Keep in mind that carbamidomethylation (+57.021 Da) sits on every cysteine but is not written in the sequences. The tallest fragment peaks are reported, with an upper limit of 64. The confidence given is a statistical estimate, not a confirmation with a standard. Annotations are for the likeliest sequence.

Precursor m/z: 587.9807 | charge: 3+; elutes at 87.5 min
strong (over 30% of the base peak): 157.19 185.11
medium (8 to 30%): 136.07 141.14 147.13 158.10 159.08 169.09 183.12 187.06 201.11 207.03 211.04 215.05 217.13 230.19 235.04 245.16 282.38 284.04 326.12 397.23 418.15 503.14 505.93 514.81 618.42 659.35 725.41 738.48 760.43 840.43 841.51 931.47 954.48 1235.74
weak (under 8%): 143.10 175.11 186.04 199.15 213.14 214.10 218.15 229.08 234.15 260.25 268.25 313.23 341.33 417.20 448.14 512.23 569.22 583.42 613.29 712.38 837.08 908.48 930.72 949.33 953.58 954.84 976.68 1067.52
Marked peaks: 147.13 (y1) | 260.25 (y2) | 725.41 (y6) | 840.43 (y7) | 953.58 (y8) | 569.22 (y10^2) | 185.11 (b2) | 837.08 (y15-18^2) | 157.19 (a2)
Best match: AIEVDPALLDEAHQLK (prob. 0.90)
Modified residues: none
Theoretical neutral mass: 1760.9309 Da
Precursor mass error: -6.0 ppm
Explained intensity: 27%
Bonds covered: 7 of 15
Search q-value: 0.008
Taxon: Prymnesium parvum
Observed mass: 1760.920 Da
Stretches of unproven order: A1-I2, E3-P6, A7-L8, E11-Q14

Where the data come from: The origin of the sample is Prymnesium parvum. The protease here was trypsin. Fragmentation by HCD; spectra measured on Orbitrap Fusion. Fragment tolerance: 0.5 m/z.